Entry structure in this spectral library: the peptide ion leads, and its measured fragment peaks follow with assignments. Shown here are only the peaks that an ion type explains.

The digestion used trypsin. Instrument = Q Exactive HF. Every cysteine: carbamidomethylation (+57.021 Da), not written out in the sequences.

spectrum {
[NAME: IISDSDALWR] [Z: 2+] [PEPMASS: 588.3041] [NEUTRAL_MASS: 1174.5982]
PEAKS
159.091 = 46 immonium W
175.118 = 91 y1
199.179 = 720 a2
227.175 = 81 b2
344.170 = 64 y2-NH3
361.195 = 45 y2
545.315 = 380 y4
747.375 = 275 y6
862.393 = 63 y7
949.429 = 999 y8
1062.515 = 65 y9
}
How sure: very high, 99%

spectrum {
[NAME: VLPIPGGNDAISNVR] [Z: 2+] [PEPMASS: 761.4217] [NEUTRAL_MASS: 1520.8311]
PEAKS
155.082 = 21 int. PG
175.119 = 44 y1
183.148 = 455 int. LP-CO
185.164 = 130 a2
211.143 = 170 int. LP
212.102 = 31 int. PGG
213.158 = 220 b2
310.211 = 206 b3
441.170 = 36 int. PGGND
475.264 = 120 y4
550.275 = 578 y11++
588.347 = 114 y5
659.381 = 288 y6
1002.493 = 162 y10
1099.542 = 999 y11
1309.680 = 112 y13
}
How sure: very high, 99%

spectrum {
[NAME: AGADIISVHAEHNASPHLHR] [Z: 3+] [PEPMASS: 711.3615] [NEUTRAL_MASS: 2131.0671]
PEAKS
159.077 = 66 int. AS
175.119 = 339 y1
200.102 = 271 b3
201.123 = 273 int. IS
209.103 = 89 int. HA
244.092 = 296 int. GAD
312.178 = 111 y2
315.129 = 999 b4
324.166 = 121 int. SVH
400.220 = 507 y7-H2O++
425.262 = 143 y3
428.214 = 400 b5
534.772 = 91 y9++
659.372 = 520 y5
694.341 = 133 y12-H2O++
703.343 = 407 y12++
703.846 = 429 y12++ isotope
746.410 = 366 y6
787.886 = 135 y14-NH3++
796.393 = 450 y14++
817.435 = 153 y7
852.931 = 668 y15++
931.495 = 300 y8
1068.532 = 305 y9
1197.578 = 303 y10
1268.635 = 122 y11
}
How sure: very high, 99%